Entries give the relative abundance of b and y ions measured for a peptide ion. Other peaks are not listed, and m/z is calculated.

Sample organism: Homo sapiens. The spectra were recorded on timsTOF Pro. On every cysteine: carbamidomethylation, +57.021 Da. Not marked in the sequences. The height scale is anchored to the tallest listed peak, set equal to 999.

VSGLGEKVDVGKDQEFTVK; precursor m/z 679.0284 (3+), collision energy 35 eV
357.213	66	b4
414.235	345	b5
433.716	595	y7++
543.277	874	b6
575.809	676	y10++
633.322	507	y11++
671.372	433	b7
682.856	691	y12++
751.398	367	y6
771.394	588	b15++
811.425	727	y14++
866.425	353	y7
885.468	316	b9
895.452	999	b17++
896.478	272	y16++
924.989	529	y17++
968.505	492	y18++
984.536	617	b10
1051.542	500	y9
1150.610	521	y10
1492.801	206	y13

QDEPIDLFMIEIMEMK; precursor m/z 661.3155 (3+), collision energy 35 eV
373.135	891	b3
407.196	421	y3
538.236	656	y4
583.272	715	b5
651.320	735	y5
698.299	852	b6
780.363	774	y6
811.383	480	b7
893.447	637	y7
1024.488	999	y8

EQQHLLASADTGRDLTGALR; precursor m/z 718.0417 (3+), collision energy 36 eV
386.167	643	b3
523.226	398	b4
530.299	999	y10++
587.812	717	y11++
630.393	588	y6
636.310	435	b5
666.847	643	y13++
702.365	754	y14++
745.420	245	y7
749.394	417	b6
758.908	693	y15++
761.866	447	b14++
815.450	509	y16++
820.431	337	b7
883.979	502	y17++
907.463	588	b8
932.961	711	b18++
948.008	699	y18++
1093.527	411	b10

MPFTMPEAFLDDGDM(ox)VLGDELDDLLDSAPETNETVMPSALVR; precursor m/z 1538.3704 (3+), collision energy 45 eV
387.271	135	y3
608.257	279	b5
642.393	999	y6
772.393	524	y14++
773.434	261	y7
807.911	197	y15++
834.352	222	b7
851.427	322	y16++
872.502	143	y8
905.390	49	b8
908.941	370	y17++
965.483	74	y18++
973.550	69	y9
1137.052	153	y21++
1193.594	301	y22++
1216.635	164	y11
1400.682	138	y26++
1543.778	171	y14

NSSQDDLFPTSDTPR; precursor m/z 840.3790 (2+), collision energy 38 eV
272.172	644	y2
532.200	456	b5
575.278	521	y5
647.227	391	b6
676.326	348	y6
760.311	507	b7
773.379	999	y7
907.379	355	b8
920.447	376	y8
1033.531	282	y9
1105.480	398	b10
1148.558	420	y10

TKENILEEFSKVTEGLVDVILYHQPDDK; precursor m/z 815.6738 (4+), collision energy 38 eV
262.140	999	y2
359.193	635	b3
474.219	403	y4
508.246	248	y8++
586.320	573	b5
602.278	674	y5
614.322	728	y10++
671.836	612	y11++
699.404	736	b6
709.880	767	b12++
739.337	782	y6
824.925	472	b14++
828.446	240	b7
902.400	782	y7
957.489	418	b8
1015.484	209	y8
1017.026	689	b18++
1035.049	720	y18++
1104.557	232	b9
1128.568	256	y9
1342.664	356	y11

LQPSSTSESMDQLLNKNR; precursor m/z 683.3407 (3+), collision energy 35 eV
289.162	959	y2
417.257	579	y3
513.267	999	b5
531.300	599	y4
644.384	210	y5
717.854	370	y12++
757.468	380	y6
768.378	659	y13++
811.894	919	y14++
855.410	979	y15++
885.526	509	y7
903.936	719	y16++
1000.553	729	y8

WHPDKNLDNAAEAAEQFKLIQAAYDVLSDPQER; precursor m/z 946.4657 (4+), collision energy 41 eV
324.146	738	b2
529.273	543	y4
631.799	852	b11++
644.300	181	y5
646.810	704	y11++
731.332	999	y6
767.358	436	b14++
844.416	543	y7
895.908	691	b16++
943.484	422	y8
1058.511	583	y9
1090.032	543	b19++
1196.611	463	y21++
1262.591	60	b11
1332.169	322	y24++
1462.671	389	b13

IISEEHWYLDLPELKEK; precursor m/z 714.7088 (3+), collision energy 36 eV
372.219	989	y6++
517.334	874	y4
643.806	791	b10++
646.377	833	y5
709.352	708	b6
743.430	791	y6
856.514	666	y7
895.431	427	b7
914.959	479	y14++
958.475	999	y15++
971.541	552	y8
1015.017	937	y16++
1058.494	291	b8
1084.625	94	y9
1247.688	759	y10
1286.605	364	b10
1433.767	489	y11

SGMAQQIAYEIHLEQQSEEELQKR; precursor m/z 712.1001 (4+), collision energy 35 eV
276.101	513	b3
431.272	365	y3
475.197	999	b5
509.762	761	y8++
544.357	465	y4
673.399	307	y5
716.340	449	b7
786.380	449	b14++
802.442	132	y6
827.413	602	y13++
883.955	571	y14++
914.438	264	b16++
931.484	280	y7
948.477	280	y15++
1018.516	259	y8
1030.008	423	y16++
1065.527	291	y17++
1122.069	407	y18++
1516.760	338	y12

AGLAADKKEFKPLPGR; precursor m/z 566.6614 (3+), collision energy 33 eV
270.169	728	y5++
329.193	560	y3
536.319	980	y9++
539.330	999	y5
580.327	831	b11++
627.346	710	b7
728.917	915	y13++
813.970	831	y15++
814.493	495	y7
943.536	196	y8

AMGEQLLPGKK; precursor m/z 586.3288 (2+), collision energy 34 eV
275.208	999	y2
332.229	446	y3
389.149	654	b4
429.282	704	y4
542.366	446	y5
655.450	554	y6
743.376	295	b7
783.509	589	y7
912.551	388	y8
969.573	410	y9